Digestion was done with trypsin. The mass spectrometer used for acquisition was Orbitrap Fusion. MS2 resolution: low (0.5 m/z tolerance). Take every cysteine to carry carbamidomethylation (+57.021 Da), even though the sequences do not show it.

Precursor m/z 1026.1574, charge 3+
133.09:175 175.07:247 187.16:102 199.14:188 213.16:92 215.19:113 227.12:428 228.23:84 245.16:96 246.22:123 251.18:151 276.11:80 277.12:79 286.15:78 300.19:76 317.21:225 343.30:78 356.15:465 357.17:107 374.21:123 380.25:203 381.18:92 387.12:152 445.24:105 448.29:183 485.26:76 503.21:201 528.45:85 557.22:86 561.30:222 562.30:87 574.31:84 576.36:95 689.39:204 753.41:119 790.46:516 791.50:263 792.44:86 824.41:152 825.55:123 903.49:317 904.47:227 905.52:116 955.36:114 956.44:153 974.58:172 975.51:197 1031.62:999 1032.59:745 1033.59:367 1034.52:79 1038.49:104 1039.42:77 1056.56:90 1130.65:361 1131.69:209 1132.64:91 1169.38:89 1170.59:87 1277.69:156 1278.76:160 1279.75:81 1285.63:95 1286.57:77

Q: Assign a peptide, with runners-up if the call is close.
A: LHEPFEAMTIDCPEEFVGAITQLMAAR
Conf.: confident

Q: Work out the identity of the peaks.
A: y1 = 175.07; y2 = 246.22; b2 = 251.18; y3-NH3 = 300.19; y3 = 317.21; b3 = 380.25; y4 = 448.29; y5 = 561.30; y5 isotope = 562.30; y6 = 689.39; b6 = 753.41; y7 = 790.46; y7 isotope = 791.50; b7 = 824.41; y8 = 903.49; y8 isotope = 904.47; b8 = 955.36; y9 = 974.58; y10 = 1031.62; y10 isotope = 1032.59; b9-H2O = 1038.49; b9-H2O isotope = 1039.42; b9 = 1056.56; y11 = 1130.65; y11 isotope = 1131.69; y12 = 1277.69

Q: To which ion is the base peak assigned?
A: The peak at m/z 1031.62 comes from y10, that is, the last 10 residues (GAITQLMAAR), charge 1+.

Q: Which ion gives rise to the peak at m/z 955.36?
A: The peak at m/z 955.36 is the ion b8, which here means the first 8 residues (LHEPFEAM), charge 1+.

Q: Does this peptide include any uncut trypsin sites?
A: No.